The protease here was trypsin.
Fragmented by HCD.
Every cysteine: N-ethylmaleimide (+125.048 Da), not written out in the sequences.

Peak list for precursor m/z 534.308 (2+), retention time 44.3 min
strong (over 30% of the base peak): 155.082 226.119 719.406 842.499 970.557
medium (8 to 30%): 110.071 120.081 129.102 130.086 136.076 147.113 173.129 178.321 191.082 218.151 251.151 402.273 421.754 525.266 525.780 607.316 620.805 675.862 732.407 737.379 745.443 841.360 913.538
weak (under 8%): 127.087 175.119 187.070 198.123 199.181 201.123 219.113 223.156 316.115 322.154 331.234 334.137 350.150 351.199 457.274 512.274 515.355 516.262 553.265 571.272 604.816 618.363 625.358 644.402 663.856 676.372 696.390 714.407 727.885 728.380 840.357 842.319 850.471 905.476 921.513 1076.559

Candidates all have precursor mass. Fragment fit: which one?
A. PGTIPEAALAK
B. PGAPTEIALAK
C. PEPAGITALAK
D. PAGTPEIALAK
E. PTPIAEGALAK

B, PGAPTEIALAK.

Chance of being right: 99%
Fragment ions: 842.50 (y8), 226.12 (b3), 155.08 (b2), 970.56 (y10), 421.75 (y8 2+), 147.11 (y1), 129.10 (y1-H2O), 913.54 (y9), 218.15 (y2), 745.44 (y7), 130.09 (y1-NH3), 402.27 (y4), 737.38 (b8), 525.27 (a6), 457.27 (y9 2+), 127.09 (a2), 198.12 (a3), 625.36 (int(PTEIAL)), 331.23 (y3), 553.27 (b6), 512.27 (int(PTEIA)), 644.40 (y6), 515.36 (y5), 921.51 (b10), 850.47 (b9), 201.12 (y2-NH3)